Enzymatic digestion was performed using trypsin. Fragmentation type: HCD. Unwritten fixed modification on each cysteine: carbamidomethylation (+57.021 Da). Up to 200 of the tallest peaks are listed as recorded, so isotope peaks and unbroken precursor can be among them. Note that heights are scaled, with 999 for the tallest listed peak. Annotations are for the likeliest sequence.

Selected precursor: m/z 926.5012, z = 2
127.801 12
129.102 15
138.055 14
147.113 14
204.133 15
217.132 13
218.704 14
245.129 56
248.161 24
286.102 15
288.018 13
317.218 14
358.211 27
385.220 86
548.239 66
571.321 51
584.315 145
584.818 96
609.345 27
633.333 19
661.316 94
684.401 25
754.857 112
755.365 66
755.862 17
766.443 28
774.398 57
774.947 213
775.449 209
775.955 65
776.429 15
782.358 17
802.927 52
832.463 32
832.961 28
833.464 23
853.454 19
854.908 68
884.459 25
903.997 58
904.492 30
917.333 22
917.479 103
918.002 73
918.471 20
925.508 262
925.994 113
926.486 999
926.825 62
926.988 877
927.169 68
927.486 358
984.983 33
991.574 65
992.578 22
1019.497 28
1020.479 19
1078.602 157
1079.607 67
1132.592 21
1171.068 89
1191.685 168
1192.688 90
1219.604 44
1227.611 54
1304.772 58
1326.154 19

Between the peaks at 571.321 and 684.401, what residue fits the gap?
The interval measures 113.080 and matches leucine or isoleucine (L/I), residue mass 113.084.

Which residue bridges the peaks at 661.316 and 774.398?
The observed gap, 113.082, agrees with the residue mass of leucine or isoleucine (L/I), 113.084.

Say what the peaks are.
- y1 +K, 147.113
- y2 +T, 248.161
- y3 +H, 385.220
- y5 +SV, 571.321
- y6 +L, 684.401
- y9 +GHI, 991.574
- y10 +S, 1078.602
- y11 +L, 1191.685
- y12 +I, 1304.772
- y14++ +PF, 774.947
- y15++ +D, 832.463
- b5, 548.239
- b6 +I, 661.316
- b7 +L, 774.398
- b15++, 802.927
- b16++ +T, 853.454
- y1-H2O, 129.102
- y14-NH3++, 766.443
- b3-H2O, 286.102
- internal PF-CO, 217.132
- internal PF, 245.129
- internal PFI, 358.211
- y14++ M+1, 775.449
- y14++ M+2, 775.955
- y15++ M+1, 832.961
- y15++ M+2, 833.464
- y9 M+1, 992.578
- y10 M+1, 1079.607
- y11 M+1, 1192.688

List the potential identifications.
* TSDPFILSGHILSVHTK: high

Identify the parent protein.
Zinc finger protein 711 (ZNF711, Q9Y462), residues 656 to 672.